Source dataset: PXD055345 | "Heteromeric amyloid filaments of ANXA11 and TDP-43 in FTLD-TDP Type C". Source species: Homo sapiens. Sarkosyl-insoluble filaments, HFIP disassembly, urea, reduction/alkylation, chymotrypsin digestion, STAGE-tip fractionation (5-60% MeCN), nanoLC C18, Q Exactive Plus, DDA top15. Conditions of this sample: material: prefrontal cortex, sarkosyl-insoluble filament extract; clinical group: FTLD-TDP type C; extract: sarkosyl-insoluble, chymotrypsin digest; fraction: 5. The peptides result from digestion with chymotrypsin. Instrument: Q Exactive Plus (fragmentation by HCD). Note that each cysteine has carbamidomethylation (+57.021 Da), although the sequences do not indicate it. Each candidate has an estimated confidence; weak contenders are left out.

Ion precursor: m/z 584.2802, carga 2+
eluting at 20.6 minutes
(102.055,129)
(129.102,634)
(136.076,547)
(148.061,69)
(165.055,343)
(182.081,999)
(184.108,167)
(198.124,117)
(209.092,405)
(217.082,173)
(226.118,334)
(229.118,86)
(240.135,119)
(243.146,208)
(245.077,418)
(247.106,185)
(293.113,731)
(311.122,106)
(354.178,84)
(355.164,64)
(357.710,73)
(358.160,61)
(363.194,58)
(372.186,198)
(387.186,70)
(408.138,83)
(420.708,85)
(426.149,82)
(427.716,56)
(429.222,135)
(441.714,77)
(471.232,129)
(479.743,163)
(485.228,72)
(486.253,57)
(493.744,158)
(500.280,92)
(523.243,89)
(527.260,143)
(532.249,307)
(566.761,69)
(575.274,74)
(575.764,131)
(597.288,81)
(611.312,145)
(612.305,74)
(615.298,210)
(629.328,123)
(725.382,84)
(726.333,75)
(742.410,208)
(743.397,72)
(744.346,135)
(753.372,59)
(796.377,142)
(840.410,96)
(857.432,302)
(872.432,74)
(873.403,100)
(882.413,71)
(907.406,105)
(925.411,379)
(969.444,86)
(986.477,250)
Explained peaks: 182.081 -> y1 | 293.113 -> y2-H2O | 136.076 -> imm(Y) | 245.077 -> internal DE | 925.411 -> y7 | 226.118 -> b2-NH3 | 857.432 -> b7 | 986.477 -> b8 | 742.410 -> b6 | 243.146 -> b2 | 372.186 -> b3 | 217.082 -> internal DE-CO | 493.744 -> b8++ | 611.312 -> b5-H2O | 527.260 -> y8++ | 796.377 -> y6 | 429.222 -> b7++ | 575.764 -> p-NH3++ | 102.055 -> imm(E) | 629.328 -> b5 | 311.122 -> y2 | 907.406 -> y7-H2O | 840.410 -> b7-NH3 | 500.280 -> b4 | 229.118 -> internal ID | 969.444 -> b8-NH3 | 420.708 -> b7-NH3++ | 725.382 -> b6-NH3 | 354.178 -> b3-H2O | 408.138 -> y3-H2O | 426.149 -> y3 | 575.274 -> p-H2O++ | 612.305 -> b5-NH3 | 485.228 -> b8-NH3++ | 387.186 -> internal EKE | 355.164 -> b3-NH3 | 358.160 -> internal EID | 363.194 -> b6-NH3++ | 486.253 -> internal KEID
Match: NKEKEIDEY
ID confidence: 0.90
PTMs: none | Theoretical neutral mass: 1166.5455 Da | Precursor error: +0.3 ppm | Intensity explained: 66% | Cleavages seen: 8 of 8 | Order not fixed by the main ion series: none